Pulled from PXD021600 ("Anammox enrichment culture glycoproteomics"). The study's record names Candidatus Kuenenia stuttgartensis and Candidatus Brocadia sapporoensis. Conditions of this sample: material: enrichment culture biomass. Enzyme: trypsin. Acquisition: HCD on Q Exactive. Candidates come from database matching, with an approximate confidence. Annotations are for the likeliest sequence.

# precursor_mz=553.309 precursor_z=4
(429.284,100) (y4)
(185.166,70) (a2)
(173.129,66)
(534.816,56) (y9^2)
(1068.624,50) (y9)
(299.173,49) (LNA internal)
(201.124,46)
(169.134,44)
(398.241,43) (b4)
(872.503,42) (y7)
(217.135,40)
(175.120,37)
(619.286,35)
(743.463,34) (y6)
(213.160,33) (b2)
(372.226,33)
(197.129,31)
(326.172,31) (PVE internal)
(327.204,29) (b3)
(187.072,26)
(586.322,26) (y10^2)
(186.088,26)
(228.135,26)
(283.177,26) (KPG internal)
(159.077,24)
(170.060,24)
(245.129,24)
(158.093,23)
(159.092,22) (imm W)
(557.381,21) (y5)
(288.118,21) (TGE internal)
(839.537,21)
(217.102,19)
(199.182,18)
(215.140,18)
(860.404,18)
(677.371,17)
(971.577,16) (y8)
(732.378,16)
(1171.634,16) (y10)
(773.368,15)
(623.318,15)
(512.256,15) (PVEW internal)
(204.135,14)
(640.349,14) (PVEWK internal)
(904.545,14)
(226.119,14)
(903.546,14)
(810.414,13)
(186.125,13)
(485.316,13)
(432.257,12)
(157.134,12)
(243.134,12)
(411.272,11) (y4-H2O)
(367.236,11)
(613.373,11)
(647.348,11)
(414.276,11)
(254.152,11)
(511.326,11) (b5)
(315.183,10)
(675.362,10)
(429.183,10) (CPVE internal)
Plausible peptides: {"VLNALQTGELCPVEWKPGKK": 0.98}
PTMs: none; Chemical formula: C100H164N26O28S; Calculated mass: 2209.1929 Da; Intensity explained: 46%; Bonds covered: 11 of 19; Neutral mass: 2209.207 Da; Residues whose order the peaks leave open: V1-L2, Q6-L10, P17-K20